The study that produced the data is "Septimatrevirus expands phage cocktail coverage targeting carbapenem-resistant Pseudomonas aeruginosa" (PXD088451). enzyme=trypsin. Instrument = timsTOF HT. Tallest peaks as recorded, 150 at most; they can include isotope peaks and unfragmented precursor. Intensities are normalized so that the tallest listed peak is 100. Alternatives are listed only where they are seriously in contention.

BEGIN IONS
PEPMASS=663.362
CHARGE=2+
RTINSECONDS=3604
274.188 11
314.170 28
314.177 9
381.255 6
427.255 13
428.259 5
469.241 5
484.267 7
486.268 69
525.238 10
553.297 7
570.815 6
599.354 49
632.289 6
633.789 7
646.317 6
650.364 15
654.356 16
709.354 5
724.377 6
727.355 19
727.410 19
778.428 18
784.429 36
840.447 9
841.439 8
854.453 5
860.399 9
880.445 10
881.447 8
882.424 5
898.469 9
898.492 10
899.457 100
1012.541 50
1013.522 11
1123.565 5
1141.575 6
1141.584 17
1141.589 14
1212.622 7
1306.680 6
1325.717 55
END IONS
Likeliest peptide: LAELN(+0.98)GQLPDVR
ID confidence: secure, 99%
Molecular formula: C57H96N16O20 | Explained intensity: 65% | Order not fixed by the main ion series: P9-D10, V11-R12
Explained peaks:
  274.19 y2
  314.17 b3
  427.26 b4
  428.26 b4 13C
  469.24 y4-NH3
  486.27 y4
  599.35 y5
  654.36 precursor-H2O++
  709.35 b7-H2O
  727.36 b7
  727.41 y6
  784.43 y7
  840.45 b8
  882.42 y8-NH3
  899.46 y8
  1012.54 y9
  1123.57 y10-H2O
  1141.58 y10
  1212.62 y11